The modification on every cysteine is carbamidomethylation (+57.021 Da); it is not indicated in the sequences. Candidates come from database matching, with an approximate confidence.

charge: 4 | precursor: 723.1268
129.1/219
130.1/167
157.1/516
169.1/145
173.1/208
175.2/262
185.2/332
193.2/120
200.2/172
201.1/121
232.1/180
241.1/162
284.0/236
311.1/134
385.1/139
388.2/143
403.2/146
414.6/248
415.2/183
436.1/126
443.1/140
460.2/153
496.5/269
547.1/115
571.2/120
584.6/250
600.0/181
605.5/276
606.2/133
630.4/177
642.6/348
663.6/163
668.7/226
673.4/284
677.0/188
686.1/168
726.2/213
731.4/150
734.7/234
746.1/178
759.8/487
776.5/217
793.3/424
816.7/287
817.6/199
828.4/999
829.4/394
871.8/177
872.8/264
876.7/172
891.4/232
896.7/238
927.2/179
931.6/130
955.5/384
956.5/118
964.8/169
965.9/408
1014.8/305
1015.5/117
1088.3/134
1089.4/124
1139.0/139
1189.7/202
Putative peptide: LAQEATTFVDAHDKLVANHPTLENVR
ID confidence: 0.99
Elemental formula: C126H201N37O41
Calculated mass: 2888.4781 Da
Precursor mass error: +0.0 ppm
Share of listed intensity explained: 41%
Cleavages seen: 13 of 25
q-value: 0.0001
Protein's organism: Mycolicibacterium smegmatis
Residues the ladder does not order: L1-A2, Q3-A5, V9-D10, A11-D13, K14-N18, L22-E23, N24-V25
Peak annotations:
  175.2 y1 +R
  388.2 y3 +NV
  630.4 y5 +LE
  731.4 y6 +T
  828.4 y7 +P
  965.9 y8 +H
  746.1 y13 2+
  605.5 y16 3+ +AHD
  1014.8 y18 2+ +VD
  677.0 y18 3+
  1088.3 y19 2+ +F
  1139.0 y20 2+ +T
  759.8 y20 3+
  793.3 y21 3+ +T
  185.2 b2 +LA
  642.6 b18 3+
  157.1 a2 or y1-H2O
  829.4 y7 isotope

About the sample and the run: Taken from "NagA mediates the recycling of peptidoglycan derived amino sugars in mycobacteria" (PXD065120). The sample was taken from Mycolicibacterium smegmatis. Conditions of this sample: material: whole cells; medium: Middlebrook 7H9; time: mid-exponential phase (OD600 0.8); genotype: nagA deletion mutant. The peptides result from digestion with trypsin. The spectra were recorded on Orbitrap Fusion. MS2 resolution: low (0.5 m/z tolerance).